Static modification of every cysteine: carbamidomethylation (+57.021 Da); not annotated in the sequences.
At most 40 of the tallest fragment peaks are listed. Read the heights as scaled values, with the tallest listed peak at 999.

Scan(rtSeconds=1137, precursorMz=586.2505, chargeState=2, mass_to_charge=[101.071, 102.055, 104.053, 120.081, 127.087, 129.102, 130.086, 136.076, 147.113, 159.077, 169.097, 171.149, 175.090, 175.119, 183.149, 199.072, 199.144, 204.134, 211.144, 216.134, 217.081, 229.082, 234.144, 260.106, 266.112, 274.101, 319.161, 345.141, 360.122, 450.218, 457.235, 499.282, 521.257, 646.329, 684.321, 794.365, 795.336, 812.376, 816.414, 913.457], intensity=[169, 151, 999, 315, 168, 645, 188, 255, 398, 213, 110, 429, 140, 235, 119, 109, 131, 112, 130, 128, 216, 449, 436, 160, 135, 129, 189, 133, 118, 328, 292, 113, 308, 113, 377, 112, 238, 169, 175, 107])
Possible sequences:
- [+42.0106]-DAMQYASESK (prob. 99%)
Modified residues: acetylation on the N-terminus
Monoisotopic mass: 1170.4863 Da
Precursor mass error: +0.1 ppm
Intensity explained: 63%
Observed mass: 1170.486 Da
Residues whose order the peaks leave open: D1-A2, S7-E8
Fragment assignments: y1 +K 147.113, y2 +S 234.144, y4 +SE 450.218, y5 +A 521.257, y6 +Y 684.321, y7 +Q 812.376, b2 +[+42.0106]-DA 229.082, b3 +M 360.122, y1-H2O 129.102, y1-NH3 130.086, y2-H2O 216.134, y7-H2O 794.365, int. AS 159.077, int. SE-H2O 199.072, int. SE 217.081, int. MQ 260.106, immonium Q 101.071, immonium E 102.055, immonium M 104.053, immonium Y 136.076

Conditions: The sample material stems from Homo sapiens. Experimental condition: run type: fraction series; material: post-mortem brain tissue; clinical group: dementia; fraction: ERLIC fraction 14. Cleavage enzyme: trypsin. Spectra were acquired by HCD fragmentation.